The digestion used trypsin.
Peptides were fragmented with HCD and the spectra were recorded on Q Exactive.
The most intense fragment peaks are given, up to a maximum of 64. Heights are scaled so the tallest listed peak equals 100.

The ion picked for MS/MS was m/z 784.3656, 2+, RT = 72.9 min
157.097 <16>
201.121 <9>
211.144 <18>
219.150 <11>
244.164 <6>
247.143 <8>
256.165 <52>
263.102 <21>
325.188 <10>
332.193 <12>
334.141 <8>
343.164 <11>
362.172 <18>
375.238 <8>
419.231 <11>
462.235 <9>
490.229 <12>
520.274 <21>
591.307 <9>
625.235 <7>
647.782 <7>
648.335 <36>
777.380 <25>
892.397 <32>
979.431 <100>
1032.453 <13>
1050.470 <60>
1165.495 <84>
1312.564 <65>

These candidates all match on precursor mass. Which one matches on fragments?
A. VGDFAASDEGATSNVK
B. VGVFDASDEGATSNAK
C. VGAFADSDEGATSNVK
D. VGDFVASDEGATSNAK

B = VGVFDASDEGATSNAK.

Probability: 0.99
Assignments: 157.097 (b2), 201.121 (y2-NH3), 219.150 (internal VF-CO), 247.143 (internal VF), 256.165 (b3), 263.102 (internal FD), 332.193 (y3), 334.141 (internal FDA), 362.172 (internal VFD), 419.231 (y4), 490.229 (y10++), 520.274 (y5), 591.307 (y6), 647.782 (y13-H2O++), 648.335 (y7), 777.380 (y8), 892.397 (y9), 979.431 (y10), 1032.453 (y11-H2O), 1050.470 (y11), 1165.495 (y12), 1312.564 (y13)